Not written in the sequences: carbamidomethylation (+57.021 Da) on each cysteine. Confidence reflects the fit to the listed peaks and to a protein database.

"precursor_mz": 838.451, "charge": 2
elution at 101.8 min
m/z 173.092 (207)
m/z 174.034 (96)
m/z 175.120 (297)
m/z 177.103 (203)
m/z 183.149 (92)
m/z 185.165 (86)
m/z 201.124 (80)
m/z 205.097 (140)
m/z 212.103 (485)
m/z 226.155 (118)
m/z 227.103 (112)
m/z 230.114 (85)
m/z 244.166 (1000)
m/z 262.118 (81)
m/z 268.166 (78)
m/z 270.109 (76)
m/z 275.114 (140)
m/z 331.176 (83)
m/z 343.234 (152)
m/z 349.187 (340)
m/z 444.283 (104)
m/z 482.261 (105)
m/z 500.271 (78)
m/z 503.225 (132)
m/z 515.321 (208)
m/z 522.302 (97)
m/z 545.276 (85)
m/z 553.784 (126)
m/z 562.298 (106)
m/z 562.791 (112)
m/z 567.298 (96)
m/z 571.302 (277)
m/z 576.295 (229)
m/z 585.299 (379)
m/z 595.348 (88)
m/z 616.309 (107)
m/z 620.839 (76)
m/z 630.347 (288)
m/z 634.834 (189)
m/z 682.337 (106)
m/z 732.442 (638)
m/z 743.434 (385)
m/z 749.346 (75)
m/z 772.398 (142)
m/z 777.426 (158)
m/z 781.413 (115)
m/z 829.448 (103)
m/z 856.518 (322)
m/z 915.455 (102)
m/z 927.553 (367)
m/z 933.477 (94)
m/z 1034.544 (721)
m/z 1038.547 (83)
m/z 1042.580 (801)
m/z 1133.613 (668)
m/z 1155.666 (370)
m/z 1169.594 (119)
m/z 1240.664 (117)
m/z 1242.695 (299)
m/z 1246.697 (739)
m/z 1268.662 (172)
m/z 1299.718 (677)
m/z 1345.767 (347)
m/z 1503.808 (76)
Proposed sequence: ATGFGSLDALIDATVPK
Probability correct: 99%
Formula: C75H122N18O25 | Theoretical neutral mass: 1674.8829 Da | Source protein: Glycine cleavage system P protein (CHLRE_12g534800v5, A8IVM9) | Residues: 98-114 | Residues the ladder does not order: A1-T2, P16-K17
What each peak is: 244.166: y2, 1042.580: y10, 1299.718: y13, 212.103: b3-H2O, 743.434: y7, 1155.666: y11, 927.553: y9, 856.518: y8, 1242.695: y12, 630.347: y6, 515.321: y5, 173.092: b2, 177.103: internal-GF-CO, 343.234: y3, 205.097: internal-GF, 503.225: b6-H2O, 226.155: y2-H2O, 616.309: b7-H2O, 444.283: y4, 829.448: parent-H2O 2+, 915.455: b10-H2O, 933.477: b10, 230.114: b3, 262.118: internal-GFG, 201.124: internal-SL, 1503.808: y15, 749.346: b8

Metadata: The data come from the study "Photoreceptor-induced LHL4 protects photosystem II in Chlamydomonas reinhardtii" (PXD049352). Sampled organism(s): Chlamydomonas reinhardtii. Enzyme used for proteolysis: trypsin. The instrument was Orbitrap Exploris 480.